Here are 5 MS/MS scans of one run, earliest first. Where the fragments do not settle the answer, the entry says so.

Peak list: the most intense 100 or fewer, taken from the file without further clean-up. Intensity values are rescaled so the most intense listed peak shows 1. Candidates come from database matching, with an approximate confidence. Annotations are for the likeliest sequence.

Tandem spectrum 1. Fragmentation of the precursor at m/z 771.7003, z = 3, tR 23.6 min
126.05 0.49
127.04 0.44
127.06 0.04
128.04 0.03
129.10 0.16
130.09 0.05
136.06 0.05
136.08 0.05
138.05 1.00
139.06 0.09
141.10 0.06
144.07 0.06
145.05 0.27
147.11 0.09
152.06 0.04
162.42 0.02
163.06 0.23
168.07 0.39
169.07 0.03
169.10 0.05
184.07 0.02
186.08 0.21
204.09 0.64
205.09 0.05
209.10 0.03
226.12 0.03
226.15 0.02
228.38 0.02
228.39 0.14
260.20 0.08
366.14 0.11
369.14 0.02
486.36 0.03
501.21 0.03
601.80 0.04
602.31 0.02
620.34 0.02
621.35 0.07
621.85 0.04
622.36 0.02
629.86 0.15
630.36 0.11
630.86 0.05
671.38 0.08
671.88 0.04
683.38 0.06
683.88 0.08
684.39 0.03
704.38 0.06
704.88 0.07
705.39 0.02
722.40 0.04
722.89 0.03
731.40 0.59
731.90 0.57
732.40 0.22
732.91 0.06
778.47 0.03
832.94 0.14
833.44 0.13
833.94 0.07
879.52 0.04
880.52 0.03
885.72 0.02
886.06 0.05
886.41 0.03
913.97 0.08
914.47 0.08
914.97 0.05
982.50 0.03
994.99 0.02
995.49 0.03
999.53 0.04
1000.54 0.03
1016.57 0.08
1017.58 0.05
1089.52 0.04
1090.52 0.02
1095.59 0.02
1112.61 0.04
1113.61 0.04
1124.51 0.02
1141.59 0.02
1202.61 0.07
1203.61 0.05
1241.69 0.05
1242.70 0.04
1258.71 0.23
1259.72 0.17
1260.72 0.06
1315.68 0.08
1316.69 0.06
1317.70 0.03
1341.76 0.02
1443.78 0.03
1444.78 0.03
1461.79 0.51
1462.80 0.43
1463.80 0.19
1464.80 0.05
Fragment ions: 147.11 -> y_1 +K; 260.20 -> y_2 +I; 486.36 -> y_4 +LL; 778.47 -> y_6 +YE; 879.52 -> y_7 +T; 1016.57 -> y_8 +H; 999.53 -> b_8; 1112.61 -> b_9 +I; 129.10 -> y_1-H2O; 130.09 -> y_1-NH3; 226.12 -> b_2-NH3; 982.50 -> b_8-NH3; 1095.59 -> b_9-NH3; 138.05 -> ox HexNAc fragment; 144.07 -> ox HexNAc fragment; 168.07 -> ox HexNAc-2H2O; 186.08 -> ox HexNAc-H2O; 204.09 -> ox HexNAc; 366.14 -> ox HexHexNAc; 629.86 -> Y0 2+; 731.40 -> Y1 2+; 832.94 -> Y2 2+; 913.97 -> Y3 2+; 994.99 -> Y4 2+; 1258.71 -> Y0; 1461.79 -> Y1; 136.08 -> Imm-Y; 139.06 -> ox HexNAc fragment M+1; 169.07 -> ox HexNAc-2H2O M+1; 205.09 -> ox HexNAc M+1; 630.36 -> Y0 2+ M+1; 630.86 -> Y0 2+ M+2; 731.90 -> Y1 2+ M+1; 732.40 -> Y1 2+ M+2; 732.91 -> Y1 2+ M+3; 833.44 -> Y2 2+ M+1; 833.94 -> Y2 2+ M+2; 880.52 -> y_7 M+1; 914.47 -> Y3 2+ M+1; 914.97 -> Y3 2+ M+2; 995.49 -> Y4 2+ M+1; 1000.54 -> b_8 M+1; 1017.58 -> y_8 M+1; 1113.61 -> b_9 M+1; 1259.72 -> Y0 M+1; 1260.72 -> Y0 M+2; 1462.80 -> Y1 M+1; 1463.80 -> Y1 M+2; 1464.80 -> Y1 M+3
Possible sequences: {"KN[+1054.3700]HTYELLIK": 0.90}
Mods: an N-glycan of composition HexNAc2Hex4 on N2

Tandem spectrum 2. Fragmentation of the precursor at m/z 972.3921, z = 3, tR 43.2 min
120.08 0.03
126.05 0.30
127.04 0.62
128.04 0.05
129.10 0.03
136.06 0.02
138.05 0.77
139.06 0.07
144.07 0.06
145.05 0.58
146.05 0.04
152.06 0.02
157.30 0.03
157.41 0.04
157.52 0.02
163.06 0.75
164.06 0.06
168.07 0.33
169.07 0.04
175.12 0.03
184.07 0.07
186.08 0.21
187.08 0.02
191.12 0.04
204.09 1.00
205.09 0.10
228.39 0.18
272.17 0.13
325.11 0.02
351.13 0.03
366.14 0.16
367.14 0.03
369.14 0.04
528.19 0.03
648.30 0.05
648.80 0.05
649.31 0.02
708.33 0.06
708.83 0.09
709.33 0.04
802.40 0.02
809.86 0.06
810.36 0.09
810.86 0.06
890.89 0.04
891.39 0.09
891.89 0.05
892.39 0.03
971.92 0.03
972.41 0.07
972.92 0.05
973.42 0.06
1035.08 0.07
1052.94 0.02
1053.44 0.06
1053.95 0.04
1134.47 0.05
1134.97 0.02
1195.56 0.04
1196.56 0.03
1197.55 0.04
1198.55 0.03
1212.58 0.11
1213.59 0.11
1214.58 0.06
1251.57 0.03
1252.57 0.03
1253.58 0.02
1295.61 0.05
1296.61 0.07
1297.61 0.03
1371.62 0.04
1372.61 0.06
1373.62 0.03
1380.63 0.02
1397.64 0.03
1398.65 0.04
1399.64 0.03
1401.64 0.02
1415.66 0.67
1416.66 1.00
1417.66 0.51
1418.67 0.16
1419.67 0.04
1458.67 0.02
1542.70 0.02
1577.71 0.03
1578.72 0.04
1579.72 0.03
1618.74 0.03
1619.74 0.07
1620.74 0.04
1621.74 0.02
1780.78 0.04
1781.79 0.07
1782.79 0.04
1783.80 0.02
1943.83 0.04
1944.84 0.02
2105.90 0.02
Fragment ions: 175.12 -> y_1 +R; 272.17 -> y_2 +P; 191.12 -> a_2; 138.05 -> ox HexNAc fragment; 144.07 -> ox HexNAc fragment; 168.07 -> ox HexNAc-2H2O; 186.08 -> ox HexNAc-H2O; 204.09 -> ox HexNAc; 366.14 -> ox HexHexNAc; 528.19 -> ox Hex2HexNAc; 1212.58 -> Y0; 1415.66 -> Y1; 1618.74 -> Y2; 1780.78 -> Y3; 120.08 -> Imm-F; 139.06 -> ox HexNAc fragment M+1; 169.07 -> ox HexNAc-2H2O M+1; 187.08 -> ox HexNAc-H2O M+1; 205.09 -> ox HexNAc M+1; 367.14 -> ox HexHexNAc M+1; 1213.59 -> Y0 M+1; 1214.58 -> Y0 M+2; 1416.66 -> Y1 M+1; 1417.66 -> Y1 M+2; 1418.67 -> Y1 M+3; 1781.79 -> Y3 M+1; 1782.79 -> Y3 M+2; 1783.80 -> Y3 M+3
Possible sequences: {"AFSFN[+1702.5813]C[+57.0215]TIPR": 0.90}
Mods: an N-glycan of composition HexNAc2Hex8 on N5 and carbamidomethylation on C6

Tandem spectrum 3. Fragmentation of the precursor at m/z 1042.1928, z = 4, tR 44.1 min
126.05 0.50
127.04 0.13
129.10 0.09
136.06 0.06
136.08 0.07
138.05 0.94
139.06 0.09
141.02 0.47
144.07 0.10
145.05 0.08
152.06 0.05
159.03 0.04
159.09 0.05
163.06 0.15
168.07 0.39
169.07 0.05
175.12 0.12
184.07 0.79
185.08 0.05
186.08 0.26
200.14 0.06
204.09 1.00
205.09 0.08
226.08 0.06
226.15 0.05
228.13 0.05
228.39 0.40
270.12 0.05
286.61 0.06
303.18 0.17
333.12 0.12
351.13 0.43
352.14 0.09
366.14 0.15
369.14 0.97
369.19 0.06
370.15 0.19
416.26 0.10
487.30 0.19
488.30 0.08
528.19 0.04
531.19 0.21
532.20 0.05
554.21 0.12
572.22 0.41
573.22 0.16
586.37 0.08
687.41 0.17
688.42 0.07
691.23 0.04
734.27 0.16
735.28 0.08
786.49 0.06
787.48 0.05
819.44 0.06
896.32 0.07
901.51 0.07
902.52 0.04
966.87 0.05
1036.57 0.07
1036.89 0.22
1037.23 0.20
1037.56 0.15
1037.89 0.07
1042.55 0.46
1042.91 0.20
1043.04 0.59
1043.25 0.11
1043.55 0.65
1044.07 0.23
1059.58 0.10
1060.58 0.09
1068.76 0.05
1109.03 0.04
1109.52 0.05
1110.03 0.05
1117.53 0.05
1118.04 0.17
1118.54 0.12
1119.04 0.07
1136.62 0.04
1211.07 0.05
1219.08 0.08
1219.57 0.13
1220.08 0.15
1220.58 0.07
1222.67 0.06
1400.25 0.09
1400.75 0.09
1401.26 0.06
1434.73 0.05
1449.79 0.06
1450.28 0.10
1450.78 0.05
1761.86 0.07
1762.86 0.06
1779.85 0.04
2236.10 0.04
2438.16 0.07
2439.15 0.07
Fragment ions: 175.12 -> y_1 +R; 303.18 -> y_3 +GA; 416.26 -> y_4 +L; 487.30 -> y_5 +A; 586.37 -> y_6 +V; 687.41 -> y_7 +T; 786.49 -> y_8 +V; 901.51 -> y_9 +D; 1059.58 -> y_11 +GT; 270.12 -> b_2-H2O; 369.19 -> b_3-H2O; 138.05 -> ox HexNAc fragment; 144.07 -> ox HexNAc fragment; 168.07 -> ox HexNAc-2H2O; 186.08 -> ox HexNAc-H2O; 204.09 -> ox HexNAc; 366.14 -> ox HexHexNAc; 528.19 -> ox Hex2HexNAc; 1117.53 -> Y0 2+; 1219.08 -> Y1 2+; 159.09 -> Imm-W; 139.06 -> ox HexNAc fragment M+1; 169.07 -> ox HexNAc-2H2O M+1; 205.09 -> ox HexNAc M+1; 488.30 -> y_5 M+1; 688.42 -> y_7 M+1; 902.52 -> y_9 M+1; 1060.58 -> y_11 M+1; 1219.57 -> Y1 2+ M+1; 1220.08 -> Y1 2+ M+2; 1220.58 -> Y1 2+ M+3
Possible sequences: {"WTVANSSEEGNGTDVTVALGAR carrying about 1931 Da of N-glycan of unsettled composition, taking the precursor as the M+1 isotope peak": 0.90}

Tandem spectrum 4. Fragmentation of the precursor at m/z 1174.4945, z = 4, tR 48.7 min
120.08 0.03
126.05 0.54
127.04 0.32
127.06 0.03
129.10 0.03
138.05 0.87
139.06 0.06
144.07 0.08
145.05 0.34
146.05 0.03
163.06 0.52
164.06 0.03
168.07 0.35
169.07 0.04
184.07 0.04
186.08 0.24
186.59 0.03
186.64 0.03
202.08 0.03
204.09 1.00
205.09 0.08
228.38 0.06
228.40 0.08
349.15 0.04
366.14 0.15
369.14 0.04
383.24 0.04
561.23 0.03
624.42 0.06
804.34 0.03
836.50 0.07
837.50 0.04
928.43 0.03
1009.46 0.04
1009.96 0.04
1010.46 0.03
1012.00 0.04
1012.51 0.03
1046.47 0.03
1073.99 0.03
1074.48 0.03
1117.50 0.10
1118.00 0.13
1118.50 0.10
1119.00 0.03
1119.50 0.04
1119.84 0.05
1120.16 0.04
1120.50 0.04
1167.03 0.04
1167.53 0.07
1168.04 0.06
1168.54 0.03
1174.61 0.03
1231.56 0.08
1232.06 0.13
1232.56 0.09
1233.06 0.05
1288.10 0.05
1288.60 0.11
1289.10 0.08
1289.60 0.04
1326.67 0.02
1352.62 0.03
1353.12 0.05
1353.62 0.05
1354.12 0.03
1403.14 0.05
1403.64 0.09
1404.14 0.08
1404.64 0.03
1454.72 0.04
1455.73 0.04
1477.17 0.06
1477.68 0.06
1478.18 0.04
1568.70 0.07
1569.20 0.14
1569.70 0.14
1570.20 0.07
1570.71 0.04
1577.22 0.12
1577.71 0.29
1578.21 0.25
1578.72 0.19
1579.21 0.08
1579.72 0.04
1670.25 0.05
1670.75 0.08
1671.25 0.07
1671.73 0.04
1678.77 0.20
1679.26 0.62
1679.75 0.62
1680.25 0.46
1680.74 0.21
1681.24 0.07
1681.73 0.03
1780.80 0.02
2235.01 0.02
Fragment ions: none made
Possible sequences: none found

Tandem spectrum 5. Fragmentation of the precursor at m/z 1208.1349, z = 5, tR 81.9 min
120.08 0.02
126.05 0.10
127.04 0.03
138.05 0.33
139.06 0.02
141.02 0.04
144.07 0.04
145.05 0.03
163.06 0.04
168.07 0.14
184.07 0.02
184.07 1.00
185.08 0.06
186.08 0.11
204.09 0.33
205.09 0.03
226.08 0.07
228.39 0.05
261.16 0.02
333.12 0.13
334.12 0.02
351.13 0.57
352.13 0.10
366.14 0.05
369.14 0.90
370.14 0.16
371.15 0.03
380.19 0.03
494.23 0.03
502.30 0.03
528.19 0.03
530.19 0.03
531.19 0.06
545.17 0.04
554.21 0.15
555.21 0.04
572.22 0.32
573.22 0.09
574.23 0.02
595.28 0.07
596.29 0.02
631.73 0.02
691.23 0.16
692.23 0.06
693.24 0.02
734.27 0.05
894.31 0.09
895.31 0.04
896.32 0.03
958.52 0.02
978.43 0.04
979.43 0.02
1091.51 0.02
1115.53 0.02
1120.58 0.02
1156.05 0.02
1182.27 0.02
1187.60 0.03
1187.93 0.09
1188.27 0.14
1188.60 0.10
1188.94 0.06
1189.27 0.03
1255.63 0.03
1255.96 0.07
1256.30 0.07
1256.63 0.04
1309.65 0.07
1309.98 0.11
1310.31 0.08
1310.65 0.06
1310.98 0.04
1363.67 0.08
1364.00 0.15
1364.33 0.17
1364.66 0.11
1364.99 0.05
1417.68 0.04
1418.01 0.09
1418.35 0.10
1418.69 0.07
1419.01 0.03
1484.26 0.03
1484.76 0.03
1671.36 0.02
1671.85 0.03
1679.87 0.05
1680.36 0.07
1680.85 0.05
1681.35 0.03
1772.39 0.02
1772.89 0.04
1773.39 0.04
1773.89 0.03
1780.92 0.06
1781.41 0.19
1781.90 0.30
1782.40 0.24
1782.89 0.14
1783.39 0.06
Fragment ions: none made
Possible sequences: no peptide assigned

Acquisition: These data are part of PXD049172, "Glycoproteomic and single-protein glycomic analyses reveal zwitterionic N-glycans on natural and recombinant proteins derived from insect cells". Organisms in this study: Spodoptera frugiperda and Trichoplusia ni. Recorded for this sample: strain: Sf9; material: whole cell lysate; medium: IPL-41 medium without additives; time: 4 days; extract: tryptic glycopeptides, IP-HILIC enriched; fraction: IP-HILIC fraction 35. Peptides were produced with trypsin as the protease. The spectra were recorded on Orbitrap Exploris 480.